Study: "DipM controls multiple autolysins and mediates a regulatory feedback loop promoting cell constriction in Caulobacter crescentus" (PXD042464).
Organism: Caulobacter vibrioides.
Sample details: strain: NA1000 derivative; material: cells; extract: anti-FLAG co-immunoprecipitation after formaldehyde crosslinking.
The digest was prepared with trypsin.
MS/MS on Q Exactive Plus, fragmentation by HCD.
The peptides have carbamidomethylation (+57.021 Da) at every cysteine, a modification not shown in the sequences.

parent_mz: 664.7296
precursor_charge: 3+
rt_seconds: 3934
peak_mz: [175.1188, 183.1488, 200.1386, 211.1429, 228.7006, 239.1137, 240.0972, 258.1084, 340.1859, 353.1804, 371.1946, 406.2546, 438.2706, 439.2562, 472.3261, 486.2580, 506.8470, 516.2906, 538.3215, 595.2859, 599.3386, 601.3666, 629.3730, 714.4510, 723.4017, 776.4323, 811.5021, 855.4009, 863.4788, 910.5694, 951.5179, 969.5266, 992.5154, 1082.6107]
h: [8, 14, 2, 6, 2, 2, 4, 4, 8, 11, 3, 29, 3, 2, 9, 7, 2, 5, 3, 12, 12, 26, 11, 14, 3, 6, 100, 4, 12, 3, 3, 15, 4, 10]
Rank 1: EQLIKEVEIVPLEVVVR [near certain, 99%]
Modifications: none | Chemical formula: C91H158N22O27 | Mass error: +0.1 ppm | Intensity explained: 78% | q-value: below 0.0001 | Source protein: Phosphoribosylaminoimidazole-succinocarboxamide synthase 1 (purC1, Q9A5F9) | Position in protein: 79-95 | Taxon: Caulobacter vibrioides | Neutral mass: 1991.167 Da | Residues the ladder does not order: E1-Q2, I4-E8
Ions assigned: 175.1188 (y1) | 183.1488 (int PL-CO) | 211.1429 (int PL) | 240.0972 (b2-H2O) | 258.1084 (b2) | 340.1859 (int PLE) | 353.1804 (b3-H2O) | 371.1946 (b3) | 406.2546 (y7 2+) | 439.2562 (int EIVP) | 472.3261 (y4) | 486.2580 (int KEVE) | 538.3215 (int PLEVV) | 601.3666 (y5) | 714.4510 (y6) | 723.4017 (b6-H2O) | 811.5021 (y7) | 910.5694 (y8) | 951.5179 (b8-H2O) | 969.5266 (b8) | 1082.6107 (b9)
Apparently also in the isolation window: THNLEPYFESFINNLR [z=3] - 239.1137 (b2) | 516.2906 (y4) | 595.2859 (b5) | 629.3730 (y5) | 855.4009 (b7) | 863.4788 (y7) | 992.5154 (y8)